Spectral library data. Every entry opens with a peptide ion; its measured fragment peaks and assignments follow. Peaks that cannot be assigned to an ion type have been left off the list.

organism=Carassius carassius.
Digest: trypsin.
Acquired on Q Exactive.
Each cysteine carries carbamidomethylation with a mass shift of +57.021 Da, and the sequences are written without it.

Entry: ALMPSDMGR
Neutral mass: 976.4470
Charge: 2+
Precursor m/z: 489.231
mass      Int.      Annotation
=============================
157.134   11        a2
175.118   2         y1
185.129   11        b2
363.181   9         y3
565.238   10        y5
662.292   100       y6
793.331   14        y7
$$$$
Assignment confidence: confident, 99%

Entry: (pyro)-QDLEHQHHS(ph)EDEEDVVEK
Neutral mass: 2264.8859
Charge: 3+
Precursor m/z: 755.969
mass      Int.      Annotation
=============================
258.145   21        y2-H2O
276.155   13        y2
375.222   6         y3
474.289   8         y4
578.252   6         a5
603.744   6         b10-H3PO4++
606.247   11        b5
700.351   10        y6-H2O
725.777   5         b12-H3PO4++
734.309   15        b6
843.369   7         a7
847.393   11        y7
847.819   49        b14-H3PO4++
871.371   21        b7
946.340   24        b15++
962.416   12        y8
1008.425  14        b8
1077.438  10        b9-H3PO4
1091.462  4         y9
1160.477  16        y10-H3PO4
1297.543  17        y11-H3PO4
1321.509  10        b11-H3PO4
1395.520  12        y11
1419.489  23        b11
1792.608  100       b14
$$$$
Assignment confidence: confident, 99%

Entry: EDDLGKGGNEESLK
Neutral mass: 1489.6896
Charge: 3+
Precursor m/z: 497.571
mass      Int.      Annotation
=============================
186.124   16        int(GK)
201.124   11        int(SL)
217.082   4         a2
227.066   13        b2-H2O
260.196   3         y2
342.095   11        b3-H2O
347.230   11        y3
476.274   12        y4
481.251   7         y9++
500.757   4         y10-H2O++
501.251   7         y10-NH3++
614.814   6         y12-H2O++
681.329   7         y13++
833.398   75        y8
1018.512  100       y10
1131.594  35        y11
1246.620  42        y12
$$$$
Assignment confidence: confident, 99%

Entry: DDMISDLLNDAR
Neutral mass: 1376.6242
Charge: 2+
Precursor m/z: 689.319
mass      Int.      Annotation
=============================
231.061   7         b2
246.156   14        y2
334.106   4         a3
362.101   9         b3
588.307   8         y5
701.394   20        y6
816.419   19        y7
903.451   100       y8
1016.541  12        y9
$$$$
Assignment confidence: confident, 99%